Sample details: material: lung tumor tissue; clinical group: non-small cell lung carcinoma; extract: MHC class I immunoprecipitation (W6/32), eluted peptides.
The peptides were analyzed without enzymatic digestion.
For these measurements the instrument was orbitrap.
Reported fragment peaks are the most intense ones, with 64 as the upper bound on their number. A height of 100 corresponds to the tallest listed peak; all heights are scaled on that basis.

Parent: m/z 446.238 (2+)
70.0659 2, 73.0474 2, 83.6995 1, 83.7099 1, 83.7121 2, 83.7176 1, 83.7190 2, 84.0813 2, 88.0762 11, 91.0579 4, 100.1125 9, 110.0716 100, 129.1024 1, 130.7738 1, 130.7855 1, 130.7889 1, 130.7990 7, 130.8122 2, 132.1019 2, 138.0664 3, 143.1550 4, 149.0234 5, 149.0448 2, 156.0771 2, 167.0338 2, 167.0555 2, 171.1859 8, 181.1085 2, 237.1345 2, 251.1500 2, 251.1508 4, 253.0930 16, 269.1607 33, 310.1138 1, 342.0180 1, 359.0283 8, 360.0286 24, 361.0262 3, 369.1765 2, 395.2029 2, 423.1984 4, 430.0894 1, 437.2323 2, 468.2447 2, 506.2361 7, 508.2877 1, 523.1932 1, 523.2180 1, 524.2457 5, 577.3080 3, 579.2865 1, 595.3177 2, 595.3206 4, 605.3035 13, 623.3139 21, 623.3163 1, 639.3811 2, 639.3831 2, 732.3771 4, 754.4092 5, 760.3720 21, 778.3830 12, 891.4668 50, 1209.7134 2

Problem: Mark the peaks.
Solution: {"132.10": "y1", "269.16": "y2", "639.38": "y6", "754.41": "y7", "253.09": "b2", "310.11": "b3", "423.20": "b4", "524.25": "b5", "623.31": "b6", "760.37": "b7", "251.15": "y2-H2O", "506.24": "b5-H2O", "605.30": "b6-H2O", "395.20": "a4", "595.32": "a6", "732.38": "a7", "437.23": "parent-H2O++", "891.47": "parent", "237.13": "int VH", "110.07": "H immonium"}

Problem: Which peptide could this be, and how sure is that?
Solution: HDGLTVHL
Estimated confidence: 0.99

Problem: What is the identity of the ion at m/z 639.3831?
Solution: It is y6 at m/z 639.3831: the last 6 residues (GLTVHL), charge 1+.